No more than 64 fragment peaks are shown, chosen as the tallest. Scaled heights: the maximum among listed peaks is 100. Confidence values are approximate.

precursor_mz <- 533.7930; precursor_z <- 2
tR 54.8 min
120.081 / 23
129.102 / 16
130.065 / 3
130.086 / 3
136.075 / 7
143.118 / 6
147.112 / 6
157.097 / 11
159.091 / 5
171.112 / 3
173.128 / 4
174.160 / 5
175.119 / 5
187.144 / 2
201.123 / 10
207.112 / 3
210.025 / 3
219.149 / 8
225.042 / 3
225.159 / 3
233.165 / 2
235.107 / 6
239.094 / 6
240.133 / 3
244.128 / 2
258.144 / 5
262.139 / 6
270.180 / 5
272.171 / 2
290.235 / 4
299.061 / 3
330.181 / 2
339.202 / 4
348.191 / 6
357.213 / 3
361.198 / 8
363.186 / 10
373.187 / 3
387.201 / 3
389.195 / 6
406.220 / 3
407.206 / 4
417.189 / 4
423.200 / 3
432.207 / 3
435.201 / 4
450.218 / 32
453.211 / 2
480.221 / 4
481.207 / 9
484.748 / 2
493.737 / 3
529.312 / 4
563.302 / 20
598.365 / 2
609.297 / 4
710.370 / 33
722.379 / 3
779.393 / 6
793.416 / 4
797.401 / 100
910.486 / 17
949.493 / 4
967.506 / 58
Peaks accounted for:
y1 147.112
y2 262.139
y3 363.186
y4 450.218
y5 563.302
y6 710.370
y7 797.401
y8 910.486
y9 967.506
b2 157.097
b3 270.180
b4 357.213
y1-NH3 130.086
y2-H2O 244.128
y4-H2O 432.207
y7-H2O 779.393
y9-H2O 949.493
b4-H2O 339.202
a2 129.102
internal GI-CO 143.118
internal GI 171.112
internal IS-CO 173.128
internal IS 201.123
internal SF-CO 207.112
internal SF 235.107
internal GIS-H2O 240.133
internal GIS 258.144
internal ISF-H2O 330.181
internal ISF 348.191
imm F 120.081
Peptide call: VGISFISTDK
Chance of being right: 99%
PTMs: none
Theoretical neutral mass: 1065.5706 Da
Explained intensity: 75%
Neutral mass: 1065.571 Da
Order taken from the database: none

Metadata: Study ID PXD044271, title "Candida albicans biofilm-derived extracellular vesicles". This sample is of Candida albicans origin. Experimental condition: strain: SC5314; material: biofilm-derived extracellular vesicles; medium: RPMI 1640 with HEPES; time: 48 h biofilm growth. Proteolysis: trypsin. Note that the instrument was Q Exactive HF.